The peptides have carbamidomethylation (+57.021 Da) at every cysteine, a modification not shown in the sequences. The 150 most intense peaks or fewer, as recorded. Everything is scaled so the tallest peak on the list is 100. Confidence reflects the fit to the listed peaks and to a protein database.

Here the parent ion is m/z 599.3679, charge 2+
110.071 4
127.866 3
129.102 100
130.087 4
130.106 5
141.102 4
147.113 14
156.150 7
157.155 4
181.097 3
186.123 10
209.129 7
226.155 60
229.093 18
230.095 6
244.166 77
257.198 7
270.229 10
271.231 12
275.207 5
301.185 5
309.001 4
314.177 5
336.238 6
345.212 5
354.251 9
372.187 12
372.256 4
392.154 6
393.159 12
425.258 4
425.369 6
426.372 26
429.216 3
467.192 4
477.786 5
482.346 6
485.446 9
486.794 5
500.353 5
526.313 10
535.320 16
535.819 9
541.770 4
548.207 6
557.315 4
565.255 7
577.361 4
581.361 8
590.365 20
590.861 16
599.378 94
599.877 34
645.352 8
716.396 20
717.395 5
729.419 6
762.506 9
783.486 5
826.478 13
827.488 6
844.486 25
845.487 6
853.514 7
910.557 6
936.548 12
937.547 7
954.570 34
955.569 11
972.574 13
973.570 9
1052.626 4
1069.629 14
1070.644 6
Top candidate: KPKKATGAATPK
Confidence in the match: 0.99
Modified residues: none
Molecular formula: C53H96N16O15
Monoisotopic mass: 1196.7241 Da
Error: -2.4 ppm
Share of listed intensity explained: 59%
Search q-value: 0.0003
Protein match: Histone H1.4 (H1-4, P10412)
Protein positions: 137-148
Order not shown by the fragments: T6-A9
Ion assignments: y(1)-H2O (129.102); y(1)-NH3 (130.087); y(1)-H2O isotope (130.106); y(1) (147.113); b(2)-NH3 (209.129); b(2) (226.155); y(2) (244.166); int. KK (257.198); int. KAT (301.185); y(7)-H2O(2+) (314.177); b(3)-H2O (336.238); y(3) (345.212); b(3) (354.251); b(10)(2+) (477.786); b(4) (482.346); y(10)(2+) (486.794); b(11)(2+) (526.313); y(11)(2+) (535.320); y(11)(2+) isotope (535.819); precursor-H2O(2+) (590.365); y(7) (645.352); y(8) (716.396); y(8) isotope (717.395); y(9)-H2O (826.478); y(9)-H2O isotope (827.488); y(9) (844.486); y(9) isotope (845.487); b(9) (853.514); b(10)-H2O (936.548); b(10)-H2O isotope (937.547); b(10) (954.570); b(10) isotope (955.569); y(10) (972.574); y(10) isotope (973.570); y(11)-NH3 (1052.626); y(11) (1069.629)

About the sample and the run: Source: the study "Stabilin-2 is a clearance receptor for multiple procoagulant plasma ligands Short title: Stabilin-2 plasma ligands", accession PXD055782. The biological material was derived from Homo sapiens. Experimental condition: material: cultured cells incubated with human plasma; treatment: human plasma and biotin (TurboID proximity labeling); extract: streptavidin pull-down of biotinylated proteins. The protease here was trypsin. Instrument: Q Exactive (fragmentation by HCD).